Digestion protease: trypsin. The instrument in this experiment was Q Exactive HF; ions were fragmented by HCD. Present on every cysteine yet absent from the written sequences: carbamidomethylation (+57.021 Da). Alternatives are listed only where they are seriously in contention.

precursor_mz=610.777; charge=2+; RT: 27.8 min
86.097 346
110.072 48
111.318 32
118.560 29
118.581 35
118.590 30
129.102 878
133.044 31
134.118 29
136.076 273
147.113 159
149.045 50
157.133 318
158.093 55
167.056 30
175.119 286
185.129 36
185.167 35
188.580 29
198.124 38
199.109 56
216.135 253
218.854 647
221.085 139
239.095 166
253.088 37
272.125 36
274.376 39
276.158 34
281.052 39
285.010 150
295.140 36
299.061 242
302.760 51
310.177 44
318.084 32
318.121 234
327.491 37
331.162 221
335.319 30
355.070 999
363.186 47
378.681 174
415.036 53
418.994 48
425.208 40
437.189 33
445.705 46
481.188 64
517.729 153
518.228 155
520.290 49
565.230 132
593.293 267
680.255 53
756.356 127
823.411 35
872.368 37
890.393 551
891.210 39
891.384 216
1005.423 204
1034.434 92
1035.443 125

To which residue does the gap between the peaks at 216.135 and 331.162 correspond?
It works out to 115.027, which fits aspartate (D) (residue mass 115.027).

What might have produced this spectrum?
SKDPLDCEEK
Certainty: 0.99

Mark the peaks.
imm L/I (86.097), y1-H2O (129.102), imm C(cam) (133.044), y1 (147.113), b2-H2O (198.124), b2-NH3 (199.109), b2 (216.135), y2 (276.158), b3 (331.162), y7-NH3^2 (437.189), y7^2 (445.705), y4 (565.230), y5 (680.255), y7 (890.393), y8 (1005.423)

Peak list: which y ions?
y1, y2, y4, y5, y7 and y8.

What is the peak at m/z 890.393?
m/z 890.393 corresponds to y7, i.e. the last 7 residues (PLDCEEK), charge 1+.